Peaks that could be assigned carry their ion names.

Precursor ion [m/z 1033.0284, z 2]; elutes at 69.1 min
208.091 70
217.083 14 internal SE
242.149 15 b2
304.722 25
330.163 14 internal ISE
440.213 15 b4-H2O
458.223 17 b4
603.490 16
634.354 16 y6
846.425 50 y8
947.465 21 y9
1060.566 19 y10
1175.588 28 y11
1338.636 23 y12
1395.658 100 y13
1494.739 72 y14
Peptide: QISEIVGYDLTPDSGTTLR
Match probability: 99%
Molecular formula: C89H145N23O33
Calculated mass: 2064.0375 Da
Error: +2.3 ppm
Cleavages seen: 10 of 18
From protein: Dynein axonemal heavy chain 12 (DNAH12, Q6ZR08)
Location: 781-799
Taxon: Homo sapiens
Order taken from the database: Q1-I2, S3-E4, P12-D13, S14-R19

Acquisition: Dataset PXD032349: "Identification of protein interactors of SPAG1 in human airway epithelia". Sample organism: Homo sapiens. Protein digestion was performed with trypsin. Instrument: Q Exactive HF (fragmentation by HCD).